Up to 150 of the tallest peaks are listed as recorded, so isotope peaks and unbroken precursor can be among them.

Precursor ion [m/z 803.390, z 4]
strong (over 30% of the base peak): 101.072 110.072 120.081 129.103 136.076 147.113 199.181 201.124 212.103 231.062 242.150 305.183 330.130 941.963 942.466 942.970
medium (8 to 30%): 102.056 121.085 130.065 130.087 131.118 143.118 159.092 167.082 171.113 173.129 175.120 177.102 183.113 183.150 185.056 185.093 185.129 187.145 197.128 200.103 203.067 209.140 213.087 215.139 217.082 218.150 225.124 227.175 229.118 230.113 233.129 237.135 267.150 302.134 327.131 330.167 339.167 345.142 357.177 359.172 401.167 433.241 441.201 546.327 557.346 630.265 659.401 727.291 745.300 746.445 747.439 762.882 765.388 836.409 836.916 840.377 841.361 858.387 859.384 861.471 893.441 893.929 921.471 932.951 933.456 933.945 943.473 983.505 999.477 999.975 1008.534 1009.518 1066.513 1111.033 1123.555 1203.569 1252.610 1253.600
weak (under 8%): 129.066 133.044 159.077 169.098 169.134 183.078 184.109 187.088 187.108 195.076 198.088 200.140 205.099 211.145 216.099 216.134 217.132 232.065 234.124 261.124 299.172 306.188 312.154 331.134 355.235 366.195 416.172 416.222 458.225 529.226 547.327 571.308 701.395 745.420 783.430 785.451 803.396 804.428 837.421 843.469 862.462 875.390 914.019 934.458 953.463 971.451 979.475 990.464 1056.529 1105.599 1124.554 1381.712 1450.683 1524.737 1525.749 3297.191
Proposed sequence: DDVAQTDLLQ[+0.9840]IDPNFGSKEDFDSLLQSAK (prob. 0.55); DDVAQTDLLQIDPNFGSKEDFDSLLQSAK as its M+1 isotope (prob. 0.40)
Protein match: Amino acid transporter heavy chain SLC3A2 (SLC3A2, P08195)
Residues: 270-298
Organism: Homo sapiens
Measured neutral mass: 3209.531 Da
Marked peaks (first sequence):
147.113	y1 +K
218.150	y2 +A
305.183	y3 +S
433.241	y4 +Q
546.327	y5 +L
659.401	y6 +L
746.445	y7 +S
861.471	y8 +D
1008.534	y9 +F
1123.555	y10 +D
1252.610	y11 +E
1524.737	y14 +GSK
762.882	y14²⁺
836.409	y15²⁺ +F
893.441	y16²⁺ +N
941.963	y17²⁺ +P
999.477	y18²⁺ +D
231.062	b2 +DD
330.130	b3 +V
401.167	b4 +A
529.226	b5 +Q
630.265	b6 +T
745.300	b7 +D
858.387	b8 +L
129.103	y1-H2O
130.087	y1-NH3
200.140	y2-H2O
201.124	y2-NH3
416.222	y4-NH3
843.469	y8-H2O
932.951	y17-H2O²⁺
933.456	y17-NH3²⁺
990.464	y18-H2O²⁺
727.291	b7-H2O
840.377	b8-H2O
841.361	b8-NH3
953.463	b9-H2O
203.067	a2
302.134	a3
143.118	int. VA-CO
159.077	int. SA
171.113	int. VA
177.102	int. FG-CO
184.109	int. PN-CO
185.093	int. DP-CO
198.088	int. QS-H2O
199.181	int. LL-CO
200.103	int. AQ
205.099	int. FG
212.103	int. PN
213.087	int. DP
216.099	int. QS
216.134	int. SK
217.082	int. TD
227.175	int. LL
229.118	int. DL
230.113	int. QT
242.150	int. LQ
299.172	int. VAQ
312.154	int. TDL-H2O
327.131	int. DPN
330.167	int. TDL
345.142	int. QTD
355.235	int. LLQ
359.172	int. PNF
458.225	int. QTDL
101.072	Imm-Q
102.056	Imm-E
120.081	Imm-F
121.085	Imm-F isotope
232.065	b2 isotope
306.188	y3 isotope
331.134	b3 isotope
547.327	y5 isotope
836.916	y15²⁺ isotope
837.421	y15²⁺ 2nd isotope
859.384	b8 isotope
942.466	y17²⁺ isotope
942.970	y17²⁺ 2nd isotope
943.473	y17²⁺ 3rd isotope
999.975	y18²⁺ isotope
1124.554	y10 isotope
1525.749	y14 isotope

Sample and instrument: Species of origin: Homo sapiens. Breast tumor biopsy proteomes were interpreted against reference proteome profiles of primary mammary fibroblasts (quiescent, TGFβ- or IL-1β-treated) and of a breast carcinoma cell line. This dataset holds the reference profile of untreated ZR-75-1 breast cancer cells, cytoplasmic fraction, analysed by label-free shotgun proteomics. Recorded for this sample: strain: ZR-75-1; material: cultured breast cancer cells; health: breast carcinoma cell line; method: label-free LC-MS/MS, Q Exactive. Digestion protease: trypsin. Fragmentation technique: HCD.